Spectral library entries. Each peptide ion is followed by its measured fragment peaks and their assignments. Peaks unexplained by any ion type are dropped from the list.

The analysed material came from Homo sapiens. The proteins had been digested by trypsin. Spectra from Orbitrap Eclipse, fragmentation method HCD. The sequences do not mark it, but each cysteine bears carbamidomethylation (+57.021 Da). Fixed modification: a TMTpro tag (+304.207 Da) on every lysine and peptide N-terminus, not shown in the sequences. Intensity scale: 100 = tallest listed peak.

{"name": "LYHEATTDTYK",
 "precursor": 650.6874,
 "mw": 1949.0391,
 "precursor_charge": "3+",
 "peak_list": [[110.071, 43, "imm(H)"], [136.075, 5, "imm(Y)"], [173.092, 2, "internal-AT"], [217.081, 3, "internal-TD"], [239.113, 2, "internal-HE-CO"], [249.098, 2, "internal-HE-H2O"], [267.108, 5, "internal-HE"], [273.134, 2, "internal-YH-CO"], [300.119, 2, "internal-TTD-H2O"], [301.129, 4, "internal-YH"], [305.214, 9, "whole tag"], [318.129, 2, "internal-TTD"], [359.714, 62, "b3²⁺"], [390.303, 9, "a1"], [418.298, 39, "b1"], [424.235, 61, "b4²⁺"], [430.172, 3, "internal-YHE"], [450.748, 2, "b5-H2O²⁺"], [451.319, 31, "y1"], [459.753, 24, "b5²⁺"], [501.272, 15, "b6-H2O²⁺"], [510.277, 3, "b6²⁺"], [553.366, 9, "a2"], [581.361, 100, "b2"], [609.309, 4, "b8-H2O²⁺"], [614.383, 19, "y2"], [618.314, 5, "b8²⁺"], [659.833, 2, "b9-H2O²⁺"], [690.425, 7, "a3"], [715.430, 17, "y3"], [718.420, 13, "b3"], [812.446, 2, "y4-H2O"], [819.468, 2, "a4"], [830.457, 10, "y4"], [847.462, 6, "b4"], [913.492, 2, "y5-H2O"], [918.498, 3, "b5"], [931.503, 8, "y5"], [1032.551, 6, "y6"], [1103.588, 4, "y7"]]}
ID confidence: high

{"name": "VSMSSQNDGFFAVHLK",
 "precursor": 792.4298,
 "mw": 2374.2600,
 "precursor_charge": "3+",
 "peak_list": [[110.071, 39, "imm(H)"], [120.080, 50, "imm(F)"], [216.097, 7, "internal-SQ"], [219.112, 5, "internal-FA"], [223.155, 16, "internal-HL-CO"], [230.077, 9, "internal-ND"], [237.134, 11, "internal-VH"], [251.150, 17, "internal-HL"], [287.098, 8, "internal-NDG"], [303.129, 6, "internal-SSQ"], [305.214, 25, "whole tag"], [308.171, 10, "internal-AVH"], [350.218, 7, "internal-VHL"], [351.234, 29, "y3²⁺"], [376.288, 13, "a1"], [400.769, 5, "y4²⁺"], [404.282, 47, "b1"], [451.319, 100, "y1"], [473.304, 7, "b2-H2O"], [491.314, 31, "b2"], [564.403, 75, "y2"], [594.360, 8, "a3"], [604.344, 13, "b3-H2O"], [622.354, 45, "b3"], [681.392, 5, "a4"], [691.375, 9, "b4-H2O"], [701.462, 64, "y3"], [709.386, 38, "b4"], [768.428, 5, "a5"], [778.407, 8, "b5-H2O"], [796.418, 23, "b5"], [800.529, 13, "y4"], [871.564, 10, "y5"], [924.477, 17, "b6"], [1018.635, 9, "y6"], [1038.526, 9, "b7"], [1153.546, 15, "b8"], [1210.567, 24, "b9"], [1357.632, 13, "b10"], [1575.741, 6, "b12"]]}
ID confidence: high

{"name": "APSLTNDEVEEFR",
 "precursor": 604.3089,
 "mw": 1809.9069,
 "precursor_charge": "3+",
 "peak_list": [[120.080, 6, "imm(F)"], [158.092, 8, "y1-NH3"], [175.118, 23, "y1"], [216.097, 7, "internal-TN"], [229.117, 5, "internal-EV"], [230.076, 7, "internal-ND"], [245.076, 7, "internal-DE"], [259.091, 4, "internal-EE"], [305.160, 9, "y2-NH3"], [305.213, 13, "whole tag"], [322.186, 36, "y2"], [331.123, 9, "internal-TND"], [348.255, 14, "a1"], [359.118, 5, "internal-NDE"], [376.250, 100, "b1"], [434.202, 4, "y3-NH3"], [451.228, 20, "y3"], [473.303, 4, "b2"], [532.339, 12, "a3"], [542.324, 39, "b3-H2O"], [560.334, 80, "b3"], [562.260, 5, "y4-H2O"], [580.270, 45, "y4"], [645.423, 18, "a4"], [655.407, 10, "b4-H2O"], [673.418, 40, "b4"], [679.339, 47, "y5"], [756.454, 7, "b5-H2O"], [774.466, 8, "b5"], [790.370, 11, "y6-H2O"], [808.381, 34, "y6"], [923.407, 34, "y7"], [1020.424, 11, "y8-NH3"], [1037.450, 32, "y8"], [1121.470, 9, "y9-NH3"], [1138.497, 14, "y9"]]}
ID confidence: high